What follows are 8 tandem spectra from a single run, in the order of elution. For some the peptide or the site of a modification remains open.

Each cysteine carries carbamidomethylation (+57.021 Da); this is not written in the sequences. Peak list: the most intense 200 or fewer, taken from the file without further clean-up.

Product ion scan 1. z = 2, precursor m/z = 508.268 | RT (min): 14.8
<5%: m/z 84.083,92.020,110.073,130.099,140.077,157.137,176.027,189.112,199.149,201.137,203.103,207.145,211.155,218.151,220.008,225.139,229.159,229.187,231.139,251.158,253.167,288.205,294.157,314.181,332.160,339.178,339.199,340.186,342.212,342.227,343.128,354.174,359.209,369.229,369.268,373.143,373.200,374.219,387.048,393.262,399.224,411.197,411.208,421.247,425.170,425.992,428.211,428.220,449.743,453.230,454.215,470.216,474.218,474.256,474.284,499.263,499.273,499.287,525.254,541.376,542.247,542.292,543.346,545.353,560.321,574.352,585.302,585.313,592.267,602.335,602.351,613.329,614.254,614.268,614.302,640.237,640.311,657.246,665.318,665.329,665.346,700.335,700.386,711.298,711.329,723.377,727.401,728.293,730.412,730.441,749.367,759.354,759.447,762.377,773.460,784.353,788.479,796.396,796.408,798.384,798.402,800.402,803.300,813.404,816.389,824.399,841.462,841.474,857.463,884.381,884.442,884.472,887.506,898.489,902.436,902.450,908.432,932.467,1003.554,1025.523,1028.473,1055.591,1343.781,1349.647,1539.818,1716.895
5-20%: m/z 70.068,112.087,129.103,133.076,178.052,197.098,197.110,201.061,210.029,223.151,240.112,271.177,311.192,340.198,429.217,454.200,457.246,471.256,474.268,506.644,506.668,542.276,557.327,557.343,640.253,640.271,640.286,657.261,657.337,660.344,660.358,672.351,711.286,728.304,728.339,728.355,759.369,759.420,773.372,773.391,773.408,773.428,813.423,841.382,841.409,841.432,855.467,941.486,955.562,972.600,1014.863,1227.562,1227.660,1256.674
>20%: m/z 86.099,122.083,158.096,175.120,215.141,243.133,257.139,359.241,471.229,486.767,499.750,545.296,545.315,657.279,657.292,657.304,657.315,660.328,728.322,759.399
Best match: [Carbamyl]-GRVDADALR (good)
Modified residues: carbamylation on the N-terminus; Bonds covered: 7 of 8
Fragment annotation: 86.10 = imm(L/I) | 112.09 = imm(R-NH3) | 175.12 = y(1)+ | 240.11 = b(2)-NH3+ | 257.14 = b(2)+ | 271.18 = y(2)-NH3+ | 288.21 = y(2)+ | 339.18 = b(3)-NH3+ | 342.21 = y(3)-NH3+ | 359.24 = y(3)+ | 449.74 = y(8)-NH3++ | 453.23 = b(4)-H2O+ | 454.20 = b(4)-NH3+ | 457.25 = y(4)-NH3+ | 471.23 = b(4)+ | 474.27 = y(4)+ | 499.26 = parent-H2O++ | 499.75 = parent-NH3++ | 542.28 = b(5)+ | 545.30 = y(5)+ | 640.27 = b(6)-NH3+ | 657.29 = b(6)+ | 660.33 = y(6)+ | 700.34 = a(7)+ | 711.30 = b(7)-NH3+ | 728.34 = b(7)+ | 759.40 = y(7)+ | 813.42 = a(8)+ | 824.40 = b(8)-NH3+ | 841.41 = b(8)+ | 898.49 = y(8)-NH3+

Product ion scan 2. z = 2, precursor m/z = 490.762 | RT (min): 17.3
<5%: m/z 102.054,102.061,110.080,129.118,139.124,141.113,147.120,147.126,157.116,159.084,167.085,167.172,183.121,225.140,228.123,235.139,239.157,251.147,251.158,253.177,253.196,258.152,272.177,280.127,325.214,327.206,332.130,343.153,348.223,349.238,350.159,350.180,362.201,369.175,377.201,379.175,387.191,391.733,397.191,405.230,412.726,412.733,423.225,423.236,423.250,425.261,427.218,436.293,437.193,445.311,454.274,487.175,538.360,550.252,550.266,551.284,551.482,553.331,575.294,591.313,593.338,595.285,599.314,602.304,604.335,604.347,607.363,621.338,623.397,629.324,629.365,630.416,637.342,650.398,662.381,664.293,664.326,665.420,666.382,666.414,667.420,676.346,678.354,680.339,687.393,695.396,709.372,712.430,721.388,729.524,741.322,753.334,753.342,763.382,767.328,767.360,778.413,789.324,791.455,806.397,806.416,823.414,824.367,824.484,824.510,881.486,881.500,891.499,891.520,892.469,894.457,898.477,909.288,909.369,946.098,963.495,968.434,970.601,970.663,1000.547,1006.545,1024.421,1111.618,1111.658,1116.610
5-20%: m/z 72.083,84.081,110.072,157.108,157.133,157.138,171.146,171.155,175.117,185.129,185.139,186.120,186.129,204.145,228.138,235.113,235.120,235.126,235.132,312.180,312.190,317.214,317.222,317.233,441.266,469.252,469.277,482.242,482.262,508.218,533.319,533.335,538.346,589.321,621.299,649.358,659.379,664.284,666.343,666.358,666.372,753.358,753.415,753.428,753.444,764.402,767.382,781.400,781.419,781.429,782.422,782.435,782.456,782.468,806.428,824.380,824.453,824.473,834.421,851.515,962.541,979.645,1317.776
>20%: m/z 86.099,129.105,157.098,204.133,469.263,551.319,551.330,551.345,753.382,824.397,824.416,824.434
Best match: [Carbamyl]-IASDPHLGK (good)
Modified residues: carbamylation on the N-terminus; Bonds covered: 8 of 8
Fragment annotation: 84.08 = imm(K-NH3) | 86.10 = imm(L/I) | 110.07 = imm(H) | 129.11 = a(1)+ | 157.10 = b(1)+ | 204.13 = y(2)+ | 228.14 = b(2)+ | 317.22 = y(3)+ | 377.20 = y(7)++ | 412.73 = y(8)++ | 454.27 = y(4)+ | 482.24 = parent-NH3++ | 551.33 = y(5)+ | 666.36 = y(6)+ | 753.38 = y(7)+ | 806.42 = a(8)+ | 806.43 = y(8)-H2O+ | 824.43 = y(8)+ | 834.42 = b(8)+

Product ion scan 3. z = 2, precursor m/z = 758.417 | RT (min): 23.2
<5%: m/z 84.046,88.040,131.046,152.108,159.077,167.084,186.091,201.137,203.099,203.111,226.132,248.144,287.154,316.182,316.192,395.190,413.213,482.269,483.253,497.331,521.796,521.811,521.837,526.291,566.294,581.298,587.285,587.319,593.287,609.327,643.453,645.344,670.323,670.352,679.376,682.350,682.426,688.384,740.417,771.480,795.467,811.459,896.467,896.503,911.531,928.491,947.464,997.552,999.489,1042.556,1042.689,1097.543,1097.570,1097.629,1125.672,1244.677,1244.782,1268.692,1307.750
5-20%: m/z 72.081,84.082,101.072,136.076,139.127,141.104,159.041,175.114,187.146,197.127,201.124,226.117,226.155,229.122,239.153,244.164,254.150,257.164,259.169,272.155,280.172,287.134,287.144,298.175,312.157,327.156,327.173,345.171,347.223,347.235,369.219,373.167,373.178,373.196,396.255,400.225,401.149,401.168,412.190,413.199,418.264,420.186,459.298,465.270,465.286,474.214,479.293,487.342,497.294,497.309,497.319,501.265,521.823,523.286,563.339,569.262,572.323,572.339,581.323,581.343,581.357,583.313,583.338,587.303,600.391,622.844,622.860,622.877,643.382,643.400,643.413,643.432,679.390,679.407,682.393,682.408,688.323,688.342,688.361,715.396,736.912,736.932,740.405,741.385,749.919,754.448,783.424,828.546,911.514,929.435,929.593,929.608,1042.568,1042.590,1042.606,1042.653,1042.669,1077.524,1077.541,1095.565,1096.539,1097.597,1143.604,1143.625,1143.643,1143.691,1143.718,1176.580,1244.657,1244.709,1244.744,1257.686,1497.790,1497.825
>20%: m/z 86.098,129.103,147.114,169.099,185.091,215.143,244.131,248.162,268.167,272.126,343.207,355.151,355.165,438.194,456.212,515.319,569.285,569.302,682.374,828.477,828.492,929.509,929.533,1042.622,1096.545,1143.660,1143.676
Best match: [Carbamyl]-DLTTITGQKPAVTK (good)
Modified residues: carbamylation on the N-terminus; Bonds covered: 13 of 13
Fragment annotation: 72.08 = imm(V) | 84.08 = imm(K-NH3) | 86.10 = imm(L/I) | 88.04 = imm(D) | 101.07 = imm(Q) | 129.10 = y(1)-H2O+ | 131.05 = a(1)+ | 147.11 = y(1)+ | 159.04 = b(1)+ | 159.08 = internal TG | 201.12 = internal VT | 226.16 = internal KP | 244.13 = a(2)+ | 248.16 = y(2)+ | 268.17 = internal PAV | 272.13 = b(2)+ | 287.13 = internal TGQ | 345.17 = a(3)+ | 347.24 = y(3)+ | 355.17 = b(3)-H2O+ | 373.17 = b(3)+ | 418.26 = y(4)+ | 456.21 = b(4)-H2O+ | 465.27 = y(9)++ | 474.21 = b(4)+ | 497.31 = y(5)-H2O+ | 501.27 = b(9)++ | 515.32 = y(5)+ | 521.81 = y(10)++ | 563.34 = y(11)-H2O++ | 569.29 = b(5)-H2O+ | 572.34 = y(11)++ | 587.30 = b(5)+ | 622.86 = y(12)++ | 643.41 = y(6)+ | 670.35 = b(6)-H2O+ | 679.41 = y(13)++ | 688.34 = b(6)+ | 749.92 = parent-NH3++ | 754.45 = y(7)-NH3+ | 771.48 = y(7)+ | 811.46 = y(8)-NH3+ | 828.49 = y(8)+ | 911.51 = y(9)-H2O+ | 929.53 = y(9)+ | 1042.62 = y(10)+ | 1125.67 = y(11)-H2O+ | 1143.68 = y(11)+ | 1244.71 = y(12)+ | 1268.69 = b(12)+

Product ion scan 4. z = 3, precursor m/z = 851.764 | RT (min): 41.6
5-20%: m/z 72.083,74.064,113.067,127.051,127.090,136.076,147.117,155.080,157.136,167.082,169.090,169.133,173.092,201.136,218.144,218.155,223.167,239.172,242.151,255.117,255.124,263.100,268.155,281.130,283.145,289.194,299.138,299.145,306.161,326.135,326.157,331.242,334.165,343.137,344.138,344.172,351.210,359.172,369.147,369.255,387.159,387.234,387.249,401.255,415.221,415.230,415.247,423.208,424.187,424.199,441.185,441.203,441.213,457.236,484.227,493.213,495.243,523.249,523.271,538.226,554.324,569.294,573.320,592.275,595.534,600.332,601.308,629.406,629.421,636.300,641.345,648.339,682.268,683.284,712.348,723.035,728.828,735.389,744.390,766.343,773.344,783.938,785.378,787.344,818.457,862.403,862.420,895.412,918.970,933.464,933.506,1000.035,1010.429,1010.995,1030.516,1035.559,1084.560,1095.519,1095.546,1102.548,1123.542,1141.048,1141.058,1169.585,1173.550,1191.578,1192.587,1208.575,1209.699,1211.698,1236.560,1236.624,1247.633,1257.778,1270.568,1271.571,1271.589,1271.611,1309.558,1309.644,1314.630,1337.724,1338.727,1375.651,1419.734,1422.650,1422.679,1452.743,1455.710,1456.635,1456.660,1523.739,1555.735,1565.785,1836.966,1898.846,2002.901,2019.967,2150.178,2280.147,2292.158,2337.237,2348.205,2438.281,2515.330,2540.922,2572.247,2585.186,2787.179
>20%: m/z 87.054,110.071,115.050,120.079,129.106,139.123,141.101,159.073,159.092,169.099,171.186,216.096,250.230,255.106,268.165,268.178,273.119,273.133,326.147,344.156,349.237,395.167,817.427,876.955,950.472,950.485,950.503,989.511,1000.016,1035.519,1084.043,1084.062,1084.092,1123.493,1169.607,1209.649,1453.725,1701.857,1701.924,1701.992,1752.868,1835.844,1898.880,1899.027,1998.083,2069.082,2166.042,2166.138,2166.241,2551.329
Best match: [Carbamyl]-ATGNPAVFWLDETRAHDANLIAK (speculative)
Fragment annotation: 72.08 = imm(V) | 87.05 = a(1)+ | 110.07 = imm(H) | 115.05 = b(1)+ | 120.08 = imm(F) | 159.09 = imm(W) | 216.10 = b(2)+ | 255.11 = b(3)-H2O+ | 268.17 = internal PAV | 273.12 = b(3)+ | 369.15 = b(4)-H2O+ | 387.16 = b(4)+ | 395.17 = internal AHDA | 415.23 = internal PAVF | 538.23 = b(6)-NH3+ | 601.31 = internal PAVFW | 629.41 = y(6)+ | 636.30 = b(7)-H2O+ | 876.96 = y(15)++ | 950.49 = y(16)++ | 1000.02 = y(17)++ | 1035.52 = y(18)++ | 1084.06 = y(19)++ | 1084.56 = y(19)++ isotope | 1169.61 = y(21)++ | 1209.65 = y(11)+ | 1453.73 = y(13)+ | 1752.87 = y(15)+

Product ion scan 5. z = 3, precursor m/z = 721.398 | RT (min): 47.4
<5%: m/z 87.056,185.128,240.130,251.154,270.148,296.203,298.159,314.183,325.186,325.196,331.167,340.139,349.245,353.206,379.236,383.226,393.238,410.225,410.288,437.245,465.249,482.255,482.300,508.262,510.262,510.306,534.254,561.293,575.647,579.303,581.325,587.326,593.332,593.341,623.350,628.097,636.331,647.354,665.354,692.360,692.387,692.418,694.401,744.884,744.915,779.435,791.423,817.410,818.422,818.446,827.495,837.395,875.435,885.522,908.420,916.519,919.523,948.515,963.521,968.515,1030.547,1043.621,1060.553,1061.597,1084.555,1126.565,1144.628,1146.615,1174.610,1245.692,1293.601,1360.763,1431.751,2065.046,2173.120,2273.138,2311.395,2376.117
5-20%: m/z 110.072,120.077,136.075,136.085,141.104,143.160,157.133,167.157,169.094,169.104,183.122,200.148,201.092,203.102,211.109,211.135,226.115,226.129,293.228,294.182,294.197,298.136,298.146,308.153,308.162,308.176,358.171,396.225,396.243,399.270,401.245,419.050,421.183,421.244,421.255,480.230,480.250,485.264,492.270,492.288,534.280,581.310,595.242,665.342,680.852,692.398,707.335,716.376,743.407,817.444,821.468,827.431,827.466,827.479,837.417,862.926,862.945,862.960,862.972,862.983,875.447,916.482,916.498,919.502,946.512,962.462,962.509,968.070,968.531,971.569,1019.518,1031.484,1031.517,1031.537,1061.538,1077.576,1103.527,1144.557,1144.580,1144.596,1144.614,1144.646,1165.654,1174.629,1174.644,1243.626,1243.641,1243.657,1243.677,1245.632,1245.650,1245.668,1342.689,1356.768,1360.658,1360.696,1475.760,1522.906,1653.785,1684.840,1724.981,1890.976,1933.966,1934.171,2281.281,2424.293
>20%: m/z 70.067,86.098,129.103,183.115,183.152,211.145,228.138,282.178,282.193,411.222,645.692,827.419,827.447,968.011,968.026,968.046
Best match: INPLAPAELVIDHSVIADKF (firm)
Modified residues: none; Bonds covered: 15 of 19
Fragment annotation: 70.07 = imm(P) | 86.10 = imm(L/I) | 87.06 = imm(N) | 110.07 = imm(H) | 211.11 = b(2)-NH3+ | 228.14 = b(2)+ | 294.18 = y(2)+ | 308.16 = b(3)-NH3+ | 325.19 = b(3)+ | 379.24 = internal PLAP | 396.23 = internal NPLA | 411.22 = internal PAEL | 421.24 = b(4)-NH3+ | 465.25 = internal VIDH | 480.25 = y(4)+ | 492.29 = b(5)-NH3+ | 593.33 = y(5)+ | 645.69 = y(18)+++ | 692.39 = b(13)++ | 692.40 = y(6)+ | 743.41 = y(13)++ | 779.44 = y(7)+ | 827.45 = y(15)++ | 862.96 = y(16)++ | 916.48 = y(8)+ | 919.50 = y(17)++ | 919.52 = b(9)+ | 968.03 = y(18)++ | 1031.52 = y(9)+ | 1144.60 = y(10)+ | 1243.66 = y(11)+ | 1356.77 = y(12)+

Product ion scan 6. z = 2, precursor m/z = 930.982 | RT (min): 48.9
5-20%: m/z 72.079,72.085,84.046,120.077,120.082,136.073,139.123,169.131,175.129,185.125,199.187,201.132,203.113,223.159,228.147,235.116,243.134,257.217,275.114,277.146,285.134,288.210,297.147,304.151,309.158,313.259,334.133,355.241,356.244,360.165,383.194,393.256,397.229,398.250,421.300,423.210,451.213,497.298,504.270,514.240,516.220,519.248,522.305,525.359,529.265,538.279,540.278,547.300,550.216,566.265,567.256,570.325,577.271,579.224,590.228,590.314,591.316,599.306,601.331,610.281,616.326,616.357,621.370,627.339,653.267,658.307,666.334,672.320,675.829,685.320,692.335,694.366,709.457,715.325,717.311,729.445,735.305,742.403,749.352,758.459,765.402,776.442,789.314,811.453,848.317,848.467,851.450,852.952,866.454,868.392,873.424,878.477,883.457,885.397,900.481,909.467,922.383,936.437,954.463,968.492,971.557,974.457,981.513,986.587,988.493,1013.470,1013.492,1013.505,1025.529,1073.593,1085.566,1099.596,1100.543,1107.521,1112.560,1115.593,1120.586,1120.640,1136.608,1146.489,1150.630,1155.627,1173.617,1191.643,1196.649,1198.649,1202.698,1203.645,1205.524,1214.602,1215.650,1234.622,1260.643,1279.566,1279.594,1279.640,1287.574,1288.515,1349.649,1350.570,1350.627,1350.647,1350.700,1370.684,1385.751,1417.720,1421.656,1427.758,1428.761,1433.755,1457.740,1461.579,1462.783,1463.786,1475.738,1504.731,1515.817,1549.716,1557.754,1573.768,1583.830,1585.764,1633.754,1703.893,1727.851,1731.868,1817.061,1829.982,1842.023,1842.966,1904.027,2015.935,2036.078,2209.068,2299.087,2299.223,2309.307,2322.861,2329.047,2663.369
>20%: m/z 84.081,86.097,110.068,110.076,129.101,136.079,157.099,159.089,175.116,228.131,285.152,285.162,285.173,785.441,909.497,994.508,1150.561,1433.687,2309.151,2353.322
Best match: [Carbamyl]-LAGLLAEHFTVVNYDR (fair)
Fragment annotation: 72.08 = imm(V) | 84.05 = imm(E-H2O) | 86.10 = imm(L/I) | 120.08 = imm(F) | 129.10 = a(1)+ | 136.07 = imm(Y) | 157.10 = b(1)+ | 175.12 = y(1)+ | 228.13 = b(2)+ | 285.15 = b(3)+ | 567.26 = y(4)+ | 666.33 = y(5)+ | 675.83 = y(11)++ | 765.40 = y(6)+ | 848.47 = b(8)+ | 852.95 = y(15)++ | 866.45 = y(7)+ | 1013.51 = y(8)+ | 1150.56 = y(9)+ | 1279.59 = y(10)+ | 1350.65 = y(11)+

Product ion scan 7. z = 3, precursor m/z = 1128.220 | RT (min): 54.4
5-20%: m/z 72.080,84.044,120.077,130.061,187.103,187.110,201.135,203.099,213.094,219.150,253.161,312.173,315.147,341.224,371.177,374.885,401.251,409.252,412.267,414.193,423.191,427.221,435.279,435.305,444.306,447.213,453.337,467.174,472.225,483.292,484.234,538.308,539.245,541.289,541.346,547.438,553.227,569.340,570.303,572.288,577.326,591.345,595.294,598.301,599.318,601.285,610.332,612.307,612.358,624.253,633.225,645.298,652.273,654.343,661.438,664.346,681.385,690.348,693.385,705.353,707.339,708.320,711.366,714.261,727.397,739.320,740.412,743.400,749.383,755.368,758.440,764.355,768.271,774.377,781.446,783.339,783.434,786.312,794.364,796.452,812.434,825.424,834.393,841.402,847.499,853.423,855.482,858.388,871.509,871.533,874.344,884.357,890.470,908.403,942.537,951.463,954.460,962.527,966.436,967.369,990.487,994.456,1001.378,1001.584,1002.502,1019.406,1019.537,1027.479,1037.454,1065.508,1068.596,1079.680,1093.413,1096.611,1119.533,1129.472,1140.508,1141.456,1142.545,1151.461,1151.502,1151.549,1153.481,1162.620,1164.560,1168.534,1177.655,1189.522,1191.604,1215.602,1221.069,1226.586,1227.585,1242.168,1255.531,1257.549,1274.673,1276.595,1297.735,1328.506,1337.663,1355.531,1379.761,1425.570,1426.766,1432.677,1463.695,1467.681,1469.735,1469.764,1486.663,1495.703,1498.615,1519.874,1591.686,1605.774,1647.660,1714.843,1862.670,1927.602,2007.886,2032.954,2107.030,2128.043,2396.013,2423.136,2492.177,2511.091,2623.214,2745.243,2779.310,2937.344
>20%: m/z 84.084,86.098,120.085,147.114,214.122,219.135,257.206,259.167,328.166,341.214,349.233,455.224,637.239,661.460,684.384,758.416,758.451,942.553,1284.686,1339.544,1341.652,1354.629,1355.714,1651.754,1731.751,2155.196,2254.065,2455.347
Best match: [Carbamyl]-GLNPLFQSHMWDGSAETLADNLAIGQELLAK (tentative)
Fragment annotation: 84.04 = imm(E-H2O) | 86.10 = imm(L/I) | 147.11 = y(1)+ | 214.12 = b(2)+ | 328.17 = b(3)+ | 538.31 = b(5)+ | 684.38 = y(6)-NH3+ | 758.45 = y(7)+ | 871.51 = y(8)+ | 942.55 = y(9)+ | 1151.55 = b(10)-NH3+ | 1168.53 = b(10)+ | 1221.07 = b(22)++ | 1341.65 = b(25)++ | 1354.63 = b(11)+ | 2423.14 = b(22)-H2O+

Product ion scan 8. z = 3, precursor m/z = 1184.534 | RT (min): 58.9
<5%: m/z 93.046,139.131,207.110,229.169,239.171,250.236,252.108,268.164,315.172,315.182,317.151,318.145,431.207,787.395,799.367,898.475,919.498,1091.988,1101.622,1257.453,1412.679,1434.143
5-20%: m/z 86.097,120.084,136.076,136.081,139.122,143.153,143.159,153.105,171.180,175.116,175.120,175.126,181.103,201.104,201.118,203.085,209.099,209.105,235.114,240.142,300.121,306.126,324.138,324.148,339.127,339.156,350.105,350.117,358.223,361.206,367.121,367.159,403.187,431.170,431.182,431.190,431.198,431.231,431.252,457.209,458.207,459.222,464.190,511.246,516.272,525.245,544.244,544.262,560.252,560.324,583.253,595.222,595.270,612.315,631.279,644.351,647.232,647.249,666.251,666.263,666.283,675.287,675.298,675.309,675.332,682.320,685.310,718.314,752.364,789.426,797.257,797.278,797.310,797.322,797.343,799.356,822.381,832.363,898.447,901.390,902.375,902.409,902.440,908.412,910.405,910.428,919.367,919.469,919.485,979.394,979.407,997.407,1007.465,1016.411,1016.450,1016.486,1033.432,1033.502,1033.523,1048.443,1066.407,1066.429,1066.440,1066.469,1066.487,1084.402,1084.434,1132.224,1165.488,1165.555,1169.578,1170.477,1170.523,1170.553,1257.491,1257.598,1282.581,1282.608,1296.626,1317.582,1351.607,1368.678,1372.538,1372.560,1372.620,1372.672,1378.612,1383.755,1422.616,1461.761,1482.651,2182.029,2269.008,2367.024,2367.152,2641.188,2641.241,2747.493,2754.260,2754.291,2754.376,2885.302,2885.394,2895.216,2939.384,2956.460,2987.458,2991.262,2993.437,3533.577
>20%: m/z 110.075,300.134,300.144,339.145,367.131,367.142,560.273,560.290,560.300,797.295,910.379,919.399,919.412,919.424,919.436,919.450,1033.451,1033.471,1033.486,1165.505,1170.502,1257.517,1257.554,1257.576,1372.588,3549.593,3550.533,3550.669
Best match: [Carbamyl]-DAHPMAMLSSVVSALSTFYQDSHNPFDEQQR (fair)
Fragment annotation: 86.10 = imm(L/I) | 136.08 = imm(Y) | 175.12 = y(1)+ | 300.13 = internal PMA | 339.15 = a(3)+ | 367.13 = b(3)+ | 431.23 = y(3)+ | 464.19 = b(4)+ | 544.26 = internal PMAML | 560.27 = y(4)+ | 583.25 = b(11)-H2O++ | 595.22 = b(5)+ | 666.26 = b(6)+ | 675.31 = y(5)+ | 685.31 = b(13)++ | 797.31 = b(7)+ | 822.38 = y(6)+ | 832.36 = y(13)++ | 902.41 = y(7)-NH3+ | 910.38 = b(8)+ | 919.42 = y(7)+ | 979.41 = b(9)-H2O+ | 997.41 = b(9)+ | 1016.45 = y(8)-NH3+ | 1033.47 = y(8)+ | 1066.44 = b(10)-H2O+ | 1084.43 = b(10)+ | 1091.99 = y(18)++ | 1165.51 = b(11)-H2O+ | 1170.52 = y(9)+ | 1257.55 = y(10)+ | 1282.61 = b(12)+ | 1351.61 = b(13)-H2O+ | 1372.59 = y(11)+ | 1422.62 = b(14)-H2O+ | 1482.65 = y(12)-H2O+ | 2939.38 = y(26)-H2O+

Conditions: Sample source (organism): Streptomyces globisporus. Experimental condition: material: mycelium; setting: rhizosphere isolate of wild medicinal plants; medium: ISP-4 broth; time: 3 days growth; extract: intracellular proteins, tryptic digest. The proteins underwent trypsin digestion. Measurements were performed with TripleTOF 5600 as the instrument.